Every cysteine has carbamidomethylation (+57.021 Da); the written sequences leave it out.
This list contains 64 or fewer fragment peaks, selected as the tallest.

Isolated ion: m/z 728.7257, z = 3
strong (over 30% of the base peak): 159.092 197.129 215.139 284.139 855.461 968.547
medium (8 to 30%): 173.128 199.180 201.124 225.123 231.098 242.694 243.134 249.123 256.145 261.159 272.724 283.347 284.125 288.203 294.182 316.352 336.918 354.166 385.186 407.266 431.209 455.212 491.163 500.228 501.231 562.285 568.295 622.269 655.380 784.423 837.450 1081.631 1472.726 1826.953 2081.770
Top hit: ELEITPWFSLIAETFLFK (good)
Formula: C108H158N20O28
Theoretical neutral mass: 2183.1554 Da
Protein: isopentenyl-diphosphate Delta-isomerase (idi1, A0A8P4G3Q9)
Protein's organism: Dicentrarchus labrax
Measured neutral mass: 2183.155 Da
Peak annotations: 159.092 imm(W); 173.128 internal SL-CO; 201.124 internal SL; 215.139 a2; 225.123 b2-H2O; 231.098 internal ET; 243.134 b2; 249.123 internal TF; 256.145 internal PW-CO; 261.159 internal FL; 284.139 internal PW; 294.182 y2; 354.166 b3-H2O; 385.186 internal TPW; 407.266 y3; 431.209 internal PWF; 568.295 b5-H2O; 655.380 y5; 784.423 y6; 837.450 y7-H2O; 855.461 y7; 968.547 y8; 1081.631 y9

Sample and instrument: The sample originates from Dicentrarchus labrax. Recorded for this sample: material: liver; time: 85 days of feeding. Proteins were proteolysed with trypsin. Mass spectrometer: Q Exactive.